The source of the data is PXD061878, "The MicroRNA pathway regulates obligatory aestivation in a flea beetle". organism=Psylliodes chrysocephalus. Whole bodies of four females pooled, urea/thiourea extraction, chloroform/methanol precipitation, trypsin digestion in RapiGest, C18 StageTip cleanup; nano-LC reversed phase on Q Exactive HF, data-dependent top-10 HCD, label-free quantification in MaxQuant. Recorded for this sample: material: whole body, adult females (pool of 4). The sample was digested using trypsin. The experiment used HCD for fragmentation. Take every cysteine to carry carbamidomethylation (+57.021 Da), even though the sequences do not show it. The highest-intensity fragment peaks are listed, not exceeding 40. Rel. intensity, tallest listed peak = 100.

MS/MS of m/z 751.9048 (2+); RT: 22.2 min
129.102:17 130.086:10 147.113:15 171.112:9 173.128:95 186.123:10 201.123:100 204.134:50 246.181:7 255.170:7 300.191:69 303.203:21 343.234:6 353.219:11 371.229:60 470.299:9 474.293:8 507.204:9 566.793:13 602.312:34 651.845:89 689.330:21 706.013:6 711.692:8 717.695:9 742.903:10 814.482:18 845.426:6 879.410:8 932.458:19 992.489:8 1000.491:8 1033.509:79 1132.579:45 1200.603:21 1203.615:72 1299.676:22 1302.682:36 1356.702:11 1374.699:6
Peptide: SIVAVTSRPCEVGK
Match probability: 0.99
Chemical formula: C63H111N19O21S
Error: +1.9 ppm
Explained intensity: 92%
Cleavages seen: 10 of 13
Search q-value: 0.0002
Protein's organism: Psylliodes chrysocephalus
Residues whose order the peaks leave open: S1-I2, P9-E11
Peak assignments: {"201.123": "b2", "173.128": "a2", "651.845": "y12++", "1033.509": "y9", "1203.615": "y11", "300.191": "b3", "371.229": "b4", "204.134": "y2", "1132.579": "y10", "1302.682": "y12", "602.312": "y11++", "1299.676": "b12", "303.203": "y3", "689.330": "y6", "1200.603": "b11", "932.458": "y8", "814.482": "b8", "129.102": "y1-H2O", "147.113": "y1", "566.793": "y10++", "353.219": "b4-H2O", "1356.702": "b13", "742.903": "prec-H2O++", "130.086": "y1-NH3", "186.123": "y2-H2O", "171.112": "internal-VA", "470.299": "b5", "343.234": "a4", "845.426": "y7"}